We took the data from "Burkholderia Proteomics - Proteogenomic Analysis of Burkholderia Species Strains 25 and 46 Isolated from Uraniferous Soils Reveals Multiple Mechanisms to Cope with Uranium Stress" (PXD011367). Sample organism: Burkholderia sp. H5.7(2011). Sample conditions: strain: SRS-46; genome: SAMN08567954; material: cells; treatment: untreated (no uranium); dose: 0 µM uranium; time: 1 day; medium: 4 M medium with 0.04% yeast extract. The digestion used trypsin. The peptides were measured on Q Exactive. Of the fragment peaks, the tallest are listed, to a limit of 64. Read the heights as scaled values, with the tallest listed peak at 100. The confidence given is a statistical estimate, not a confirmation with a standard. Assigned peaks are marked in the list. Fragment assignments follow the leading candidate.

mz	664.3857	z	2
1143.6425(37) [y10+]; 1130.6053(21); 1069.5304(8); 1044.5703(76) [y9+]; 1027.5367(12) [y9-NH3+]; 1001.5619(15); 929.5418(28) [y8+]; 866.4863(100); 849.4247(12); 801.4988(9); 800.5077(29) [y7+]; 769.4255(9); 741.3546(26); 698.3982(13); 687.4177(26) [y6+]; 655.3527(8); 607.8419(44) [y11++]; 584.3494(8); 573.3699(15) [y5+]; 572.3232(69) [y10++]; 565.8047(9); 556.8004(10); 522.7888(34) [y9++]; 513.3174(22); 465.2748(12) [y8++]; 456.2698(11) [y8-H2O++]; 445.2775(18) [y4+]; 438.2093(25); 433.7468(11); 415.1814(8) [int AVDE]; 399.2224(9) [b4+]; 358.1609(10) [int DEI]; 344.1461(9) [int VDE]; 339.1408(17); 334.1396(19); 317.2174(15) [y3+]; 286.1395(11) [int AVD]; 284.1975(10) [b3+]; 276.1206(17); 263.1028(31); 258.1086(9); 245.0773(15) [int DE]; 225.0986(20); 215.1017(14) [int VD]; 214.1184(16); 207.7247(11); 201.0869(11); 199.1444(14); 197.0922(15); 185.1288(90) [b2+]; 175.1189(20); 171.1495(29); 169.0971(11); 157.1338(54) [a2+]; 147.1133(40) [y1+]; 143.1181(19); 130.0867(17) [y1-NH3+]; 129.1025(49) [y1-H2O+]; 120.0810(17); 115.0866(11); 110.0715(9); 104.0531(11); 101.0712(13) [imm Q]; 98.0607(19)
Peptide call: LAVDEINKQGLK
Confidence: 99%
Calculated monoisotopic mass: 1326.7507 Da | Precursor mass error: +4.6 ppm | Observed mass: 1326.757 Da | Order not shown by the fragments: G10-L11